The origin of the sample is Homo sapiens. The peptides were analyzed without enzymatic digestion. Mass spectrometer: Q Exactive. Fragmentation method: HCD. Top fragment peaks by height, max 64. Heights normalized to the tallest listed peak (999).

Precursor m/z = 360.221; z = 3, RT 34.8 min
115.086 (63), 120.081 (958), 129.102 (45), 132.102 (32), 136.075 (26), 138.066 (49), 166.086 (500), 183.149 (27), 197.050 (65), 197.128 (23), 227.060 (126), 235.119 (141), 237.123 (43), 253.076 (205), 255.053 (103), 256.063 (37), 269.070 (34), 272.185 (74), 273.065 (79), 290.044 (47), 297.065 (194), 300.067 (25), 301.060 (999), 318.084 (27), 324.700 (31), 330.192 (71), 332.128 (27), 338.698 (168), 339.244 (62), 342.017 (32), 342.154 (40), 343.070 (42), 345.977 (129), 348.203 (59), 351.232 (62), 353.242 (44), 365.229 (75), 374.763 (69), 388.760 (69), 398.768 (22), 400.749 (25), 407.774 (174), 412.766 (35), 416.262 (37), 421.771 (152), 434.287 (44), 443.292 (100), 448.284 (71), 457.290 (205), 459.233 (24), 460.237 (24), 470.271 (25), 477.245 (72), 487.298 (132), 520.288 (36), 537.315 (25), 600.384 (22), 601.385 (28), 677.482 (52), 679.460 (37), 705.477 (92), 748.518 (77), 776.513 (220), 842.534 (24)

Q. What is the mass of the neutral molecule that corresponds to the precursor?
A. Applying (m/z − 1.00728) × 3 yields 1077.641 Da.

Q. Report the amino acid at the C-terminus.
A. Phenylalanine (F)

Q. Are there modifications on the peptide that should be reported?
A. Nope.

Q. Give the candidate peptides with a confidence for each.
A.
* HPKRPLLAF | fairly confident

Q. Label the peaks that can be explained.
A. {"166.086": "y1+", "237.123": "y2+", "235.119": "b2+", "365.229": "b6++", "842.534": "b7+", "421.771": "b7++", "457.290": "b8++", "412.766": "b7-H2O++", "448.284": "b8-H2O++", "705.477": "int(PKRPLL)", "120.081": "imm F"}

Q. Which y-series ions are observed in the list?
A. y1 and y2.

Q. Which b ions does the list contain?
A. b2, b6, b7 and b8.